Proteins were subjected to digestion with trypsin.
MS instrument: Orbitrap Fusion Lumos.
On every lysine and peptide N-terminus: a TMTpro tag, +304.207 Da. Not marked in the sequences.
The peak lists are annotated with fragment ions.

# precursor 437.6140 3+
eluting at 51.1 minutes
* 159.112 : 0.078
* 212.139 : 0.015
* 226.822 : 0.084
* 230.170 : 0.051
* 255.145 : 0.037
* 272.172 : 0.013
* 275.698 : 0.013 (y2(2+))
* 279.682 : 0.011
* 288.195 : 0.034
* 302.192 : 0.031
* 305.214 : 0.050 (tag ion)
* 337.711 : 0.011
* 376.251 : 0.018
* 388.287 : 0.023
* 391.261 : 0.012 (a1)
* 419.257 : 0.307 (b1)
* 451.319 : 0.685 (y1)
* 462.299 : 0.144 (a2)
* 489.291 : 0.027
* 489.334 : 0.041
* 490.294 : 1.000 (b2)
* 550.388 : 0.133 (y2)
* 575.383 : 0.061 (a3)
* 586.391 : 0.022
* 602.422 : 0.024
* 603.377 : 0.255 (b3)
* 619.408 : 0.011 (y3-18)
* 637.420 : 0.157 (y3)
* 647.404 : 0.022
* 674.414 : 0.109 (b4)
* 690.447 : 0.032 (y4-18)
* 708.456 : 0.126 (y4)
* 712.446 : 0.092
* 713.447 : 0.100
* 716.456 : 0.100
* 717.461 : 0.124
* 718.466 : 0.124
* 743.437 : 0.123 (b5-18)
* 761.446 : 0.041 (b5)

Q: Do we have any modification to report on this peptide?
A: The answer is no.

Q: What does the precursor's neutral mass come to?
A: Using (m/z − 1.00728) × 3, the mass is 1309.820 Da.

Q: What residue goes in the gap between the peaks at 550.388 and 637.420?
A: Gap: 87.032 | Match: serine (S) | Residue mass: 87.032

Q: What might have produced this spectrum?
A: NAIASVK
Assignment confidence: very high